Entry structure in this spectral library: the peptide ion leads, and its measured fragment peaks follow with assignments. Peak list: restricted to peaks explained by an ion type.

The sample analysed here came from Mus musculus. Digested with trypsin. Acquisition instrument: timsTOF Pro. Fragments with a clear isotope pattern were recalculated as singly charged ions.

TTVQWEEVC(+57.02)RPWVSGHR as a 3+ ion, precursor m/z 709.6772
284.16 : 4 b3-H2O
302.17 : 3 b3
430.22 : 5 b4
545.25 : 3 int(EVC(+57.02)R)
627.32 : 5 y10²⁺
838.44 : 3 y7
1364.65 : 5 y11-H2O
1382.68 : 18 y11
1511.72 : 38 y12
1697.80 : 100 y13
1807.84 : 5 y14-H2O
1808.83 : 17 y14-NH3
1825.86 : 52 y14
1924.93 : 30 y15
2127.02 : 5 precursor
Assignment confidence: confident

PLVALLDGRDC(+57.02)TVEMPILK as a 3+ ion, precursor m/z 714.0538
310.21 : 7 b3
381.25 : 12 b4
601.37 : 10 y5
709.86 : 5 y12²⁺
730.43 : 4 y6
823.91 : 12 y14²⁺
835.92 : 11 b15²⁺
1022.06 : 11 y18²⁺
1033.56 : 4 b10-NH3
1294.67 : 5 b12-NH3
1759.92 : 28 y15
1830.94 : 63 y16
1913.02 : 6 y17-NH3
1930.02 : 100 y17
2140.16 : 37 precursor
Assignment confidence: confident